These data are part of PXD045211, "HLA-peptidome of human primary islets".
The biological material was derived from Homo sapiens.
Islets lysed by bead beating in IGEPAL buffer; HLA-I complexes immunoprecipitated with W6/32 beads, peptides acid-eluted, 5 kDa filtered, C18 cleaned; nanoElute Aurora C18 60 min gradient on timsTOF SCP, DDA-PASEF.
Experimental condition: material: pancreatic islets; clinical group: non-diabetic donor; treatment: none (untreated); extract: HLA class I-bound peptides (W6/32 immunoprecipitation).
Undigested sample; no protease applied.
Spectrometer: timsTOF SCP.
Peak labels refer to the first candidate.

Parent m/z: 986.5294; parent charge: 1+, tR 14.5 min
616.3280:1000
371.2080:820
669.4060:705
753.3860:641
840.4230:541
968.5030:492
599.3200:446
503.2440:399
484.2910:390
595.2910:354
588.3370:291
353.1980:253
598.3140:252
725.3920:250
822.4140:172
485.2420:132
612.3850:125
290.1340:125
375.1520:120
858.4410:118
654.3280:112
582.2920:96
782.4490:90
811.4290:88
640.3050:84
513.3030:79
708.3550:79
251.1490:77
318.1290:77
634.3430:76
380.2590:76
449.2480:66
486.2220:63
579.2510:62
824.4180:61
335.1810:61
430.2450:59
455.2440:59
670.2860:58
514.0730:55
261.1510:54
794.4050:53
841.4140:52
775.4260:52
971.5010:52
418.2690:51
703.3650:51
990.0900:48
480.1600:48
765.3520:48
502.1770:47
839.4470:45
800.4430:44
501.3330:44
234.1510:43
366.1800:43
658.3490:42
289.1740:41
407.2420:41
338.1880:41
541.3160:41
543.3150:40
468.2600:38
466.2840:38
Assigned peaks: y2+ +SK = 234.1510; y3+ +H = 371.2080; y4+ +I = 484.2910; y5+ +K = 612.3850; y6+ +G = 669.4060; y7+ +M = 800.4430; b2+ +WM = 318.1290; b3+ +G = 375.1520; b4+ +K = 503.2440; b5+ +I = 616.3280; b6+ +H = 753.3860; b7+ +S = 840.4230; y3-H2O+ = 353.1980; y4-H2O+ = 466.2840; y7-H2O+ = 782.4490; b4-H2O+ = 485.2420; b4-NH3+ = 486.2220; b5-H2O+ = 598.3140; b7-H2O+ = 822.4140; a2+ = 290.1340; a5+ = 588.3370; a6+ = 725.3920; p-H2O+ = 968.5030; internal IH = 251.1490; internal IHS = 338.1880; internal MGKI = 430.2450; b7+ isotope = 841.4140
Likeliest peptide: WMGKIHSK
Confidence: very strong, 99%
Other candidates: none found
Mods: none
Calculated monoisotopic mass: 985.5168 Da
Precursor error: +5.4 ppm
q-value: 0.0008
Source protein: Xaa-Pro dipeptidase (PEPD, P12955)
Position in protein: 107-114
Taxon: Homo sapiens
Observed mass: 985.522 Da
Stretches of unproven order: none